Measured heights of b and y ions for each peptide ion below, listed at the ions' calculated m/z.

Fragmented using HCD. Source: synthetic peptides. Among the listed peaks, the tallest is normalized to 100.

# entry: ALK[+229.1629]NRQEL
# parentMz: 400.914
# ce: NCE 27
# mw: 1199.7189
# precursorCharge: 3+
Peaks
132.102  17 "y1"
185.128  13 "b2"
406.769  12 "b5++"
470.798  21 "b6++"
508.806  100 "y6++"
535.319  66 "b7++"
565.348  31 "y7++"
659.347  29 "y5"

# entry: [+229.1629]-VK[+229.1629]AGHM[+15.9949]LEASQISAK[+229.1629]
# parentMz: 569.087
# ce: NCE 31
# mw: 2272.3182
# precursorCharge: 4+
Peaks
267.676  3 "y3++"
317.876  3 "b5+++"
366.888  12 "b6+++"
376.276  45 "y1"
404.583  8 "b7+++"
447.313  31 "y2"
447.597  26 "b8+++"
471.276  35 "b9+++"
476.311  11 "b5++"
500.287  14 "b10+++"
534.345  100 "y3"
542.973  15 "b11+++"
549.828  11 "b6++"
580.667  5 "b12+++"
606.370  6 "b7++"
609.678  2 "b13+++"
633.357  9 "b14+++"
647.429  29 "y4"
670.892  17 "b8++"
706.410  32 "b9++"
749.926  15 "b10++"
813.956  28 "b11++"
862.520  5 "y6"

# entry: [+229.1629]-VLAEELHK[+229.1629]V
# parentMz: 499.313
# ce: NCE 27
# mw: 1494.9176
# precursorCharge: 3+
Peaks
306.705  94 "y3++"
329.239  5 "b1"
363.247  57 "y4++"
427.768  14 "y5++"
442.323  6 "b2"
475.344  100 "y2"
511.298  52 "b7++"
513.360  14 "b3"
527.808  3 "y7++"
584.350  6 "y8++"
612.403  57 "y3"
642.402  29 "b4"
725.487  5 "y4"
771.445  80 "b5"
884.529  54 "b6"

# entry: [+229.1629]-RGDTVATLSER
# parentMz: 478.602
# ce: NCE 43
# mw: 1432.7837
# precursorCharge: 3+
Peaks
175.119  32 "y1"
193.639  4 "b1++"
222.150  3 "b2++"
279.664  100 "b3++"
304.162  3 "y2"
330.187  14 "b4++"
379.722  7 "b5++"
386.271  1 "b1"
391.194  11 "y3"
415.240  10 "b6++"
465.764  7 "b7++"
504.278  7 "y4"
522.306  1 "b8++"
558.320  3 "b3"
605.325  8 "y5"
659.367  2 "b4"
676.362  10 "y6"
758.436  1 "b5"
775.431  2 "y7"
829.473  1 "b6"
876.479  3 "y8"